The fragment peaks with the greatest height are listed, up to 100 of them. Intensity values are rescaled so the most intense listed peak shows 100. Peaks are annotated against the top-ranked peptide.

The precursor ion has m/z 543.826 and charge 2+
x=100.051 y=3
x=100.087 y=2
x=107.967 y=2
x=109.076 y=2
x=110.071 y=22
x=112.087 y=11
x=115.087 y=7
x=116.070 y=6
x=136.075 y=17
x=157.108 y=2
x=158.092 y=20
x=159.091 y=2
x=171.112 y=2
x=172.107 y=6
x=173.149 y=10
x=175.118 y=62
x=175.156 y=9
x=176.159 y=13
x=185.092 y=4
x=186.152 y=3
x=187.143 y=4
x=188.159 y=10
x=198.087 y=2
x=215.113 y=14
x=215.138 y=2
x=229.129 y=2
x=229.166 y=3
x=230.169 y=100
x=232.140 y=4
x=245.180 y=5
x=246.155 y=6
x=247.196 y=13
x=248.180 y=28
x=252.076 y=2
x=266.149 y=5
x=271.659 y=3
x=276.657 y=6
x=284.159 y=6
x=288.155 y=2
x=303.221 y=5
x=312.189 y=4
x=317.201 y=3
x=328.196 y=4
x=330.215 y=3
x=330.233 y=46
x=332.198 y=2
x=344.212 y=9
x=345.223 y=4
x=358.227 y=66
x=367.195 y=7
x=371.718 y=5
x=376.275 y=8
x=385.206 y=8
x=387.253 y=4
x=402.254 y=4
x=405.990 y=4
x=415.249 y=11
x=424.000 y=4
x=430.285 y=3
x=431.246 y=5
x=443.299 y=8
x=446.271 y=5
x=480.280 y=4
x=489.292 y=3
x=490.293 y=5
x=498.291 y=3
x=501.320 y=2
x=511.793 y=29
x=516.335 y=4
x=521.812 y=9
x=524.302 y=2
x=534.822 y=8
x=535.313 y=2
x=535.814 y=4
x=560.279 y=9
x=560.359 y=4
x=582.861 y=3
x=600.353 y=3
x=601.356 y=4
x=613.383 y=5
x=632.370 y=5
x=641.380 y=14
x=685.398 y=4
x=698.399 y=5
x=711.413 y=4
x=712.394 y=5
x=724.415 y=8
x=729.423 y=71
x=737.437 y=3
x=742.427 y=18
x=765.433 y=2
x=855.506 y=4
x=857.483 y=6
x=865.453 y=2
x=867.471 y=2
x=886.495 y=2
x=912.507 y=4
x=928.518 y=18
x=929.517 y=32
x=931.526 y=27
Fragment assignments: y1 175.118, y2 232.140, y3 345.223, y4 446.271, y6 632.370, y7 729.423, b1 358.227, b4 641.380, b5 742.427, b6 855.506, y1-H2O 157.108, y1-NH3 158.092, y2-NH3 215.113, y3-NH3 328.196, y7-H2O 711.413, y7-NH3 712.394, b3-H2O 524.302, b5-H2O 724.415, a1 330.233, a4 613.383, parent-H2O(2+) 534.822, parent-NH3(2+) 535.313, int. PSV-H2O 266.149, int. PSV 284.159, int. SVT 288.155, int. PSVT 385.206, int. PSVTI 498.291, R-NH3 immonium 112.087, whole tag 230.169
Putative IDs:
1) [+229.1629]-QPSVTIGR	0.99
Chemical formula: C44[13C]4H84N13[15N]O14
Calculated monoisotopic mass: 1085.6396 Da
Matched intensity: 52%
Bonds covered: 6 of 7
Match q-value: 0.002
Protein match: Forkhead box protein K1 (Foxk1, P42128)
Protein positions: 106-113

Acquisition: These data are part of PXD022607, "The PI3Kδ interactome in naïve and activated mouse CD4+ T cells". This sample is of Mus musculus origin. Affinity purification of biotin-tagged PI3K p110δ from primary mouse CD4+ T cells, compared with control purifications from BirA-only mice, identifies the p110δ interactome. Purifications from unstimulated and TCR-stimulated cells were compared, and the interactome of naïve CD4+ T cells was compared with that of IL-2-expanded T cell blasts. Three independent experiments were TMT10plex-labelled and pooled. Sample conditions: material: CD4+ T cell blasts; extract: streptavidin affinity purification; mixed: p110δ-AviTag vs control pull-down, unstimulated vs TCR-stimulated. The digestion used trypsin. The mass spectrometer used was Q Exactive Plus, with HCD as the fragmentation method.